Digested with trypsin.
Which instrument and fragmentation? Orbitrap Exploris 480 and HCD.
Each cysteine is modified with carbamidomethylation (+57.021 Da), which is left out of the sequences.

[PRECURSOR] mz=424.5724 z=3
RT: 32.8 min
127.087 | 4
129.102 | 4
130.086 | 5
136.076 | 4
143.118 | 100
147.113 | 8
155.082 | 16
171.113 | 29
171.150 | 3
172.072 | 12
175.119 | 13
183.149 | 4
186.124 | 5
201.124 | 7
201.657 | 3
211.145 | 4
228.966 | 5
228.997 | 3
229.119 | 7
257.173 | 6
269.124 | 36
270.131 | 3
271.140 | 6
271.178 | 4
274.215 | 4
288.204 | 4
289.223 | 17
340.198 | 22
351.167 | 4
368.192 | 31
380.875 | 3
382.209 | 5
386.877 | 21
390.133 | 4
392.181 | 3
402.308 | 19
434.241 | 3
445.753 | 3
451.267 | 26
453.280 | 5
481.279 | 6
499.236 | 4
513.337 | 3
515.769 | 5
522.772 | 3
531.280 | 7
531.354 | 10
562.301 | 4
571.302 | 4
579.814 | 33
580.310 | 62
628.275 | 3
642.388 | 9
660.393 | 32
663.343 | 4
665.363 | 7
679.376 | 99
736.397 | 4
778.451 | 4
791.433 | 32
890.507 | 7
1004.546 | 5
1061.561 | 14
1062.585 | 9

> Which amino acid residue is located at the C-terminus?
K, that is, lysine.

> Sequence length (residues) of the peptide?
It contains 11 residues.

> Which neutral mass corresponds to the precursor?
By the relation M = (m/z − 1.00728) × 3, M is 1270.695 Da.

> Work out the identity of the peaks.
y1 +K at 147.11; y2 +K(+14.02) at 289.22; y3 +I at 402.31; y3++ at 201.66; y4 +E at 531.35; y5 +E at 660.39; y6 +M at 791.43; y7 +V at 890.51; y7++ at 445.75; y8 +N at 1004.55; y9 +G at 1061.56; y9++ at 531.28; y10++ +P at 579.81; y10+++ at 386.88; b2 +IP at 211.15; b4 +GN at 382.21; b5 +V at 481.28; y1-H2O at 129.10; y1-NH3 at 130.09; y4-H2O at 513.34; y4-H2O++ at 257.17; y5-H2O at 642.39; y9-NH3++ at 522.77; y10-NH3++ at 571.30; a2 at 183.15; a5 at 453.28; internal PGN at 269.12; internal GNV at 271.14; internal PGNV at 368.19; internal MEE at 390.13; internal PGNVM at 499.24; internal PGNVME at 628.28

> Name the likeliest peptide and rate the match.
IPGNVMEEIK(+14.02)K
How sure: probable, 90%